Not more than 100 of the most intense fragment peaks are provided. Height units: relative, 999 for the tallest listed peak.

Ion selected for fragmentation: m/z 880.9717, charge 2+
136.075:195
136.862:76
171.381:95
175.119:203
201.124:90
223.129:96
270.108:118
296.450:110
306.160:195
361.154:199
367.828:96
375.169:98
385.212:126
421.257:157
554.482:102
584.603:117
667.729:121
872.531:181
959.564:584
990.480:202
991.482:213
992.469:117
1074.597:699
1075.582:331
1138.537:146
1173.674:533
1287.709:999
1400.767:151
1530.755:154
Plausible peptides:
1. VNM[Oxidation]LNVDSPLQIFVR (very strong)
Mods: oxidation on M3; Chemical formula: C78H129N21O23S; Calculated mass: 1759.9291 Da; Intensity explained: 58%; Backbone bonds with an ion: 8 of 14; From protein: Transmembrane GTPase Marf (LOC113504448, A0A7E5WP95); Residues: 30-44
Fragment assignments: 1287.709 y11, 1074.597 y9, 959.564 y8, 1173.674 y10, 175.119 y1, 361.154 b3, 872.531 y7, 421.257 y3, 1400.767 y12, 375.169 internal NM[Oxidation]L

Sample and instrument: Species in the dataset: Spodoptera frugiperda and Trichoplusia ni. The proteins had been digested by trypsin. The software merged each recognised isotope cluster into one peak at charge 1.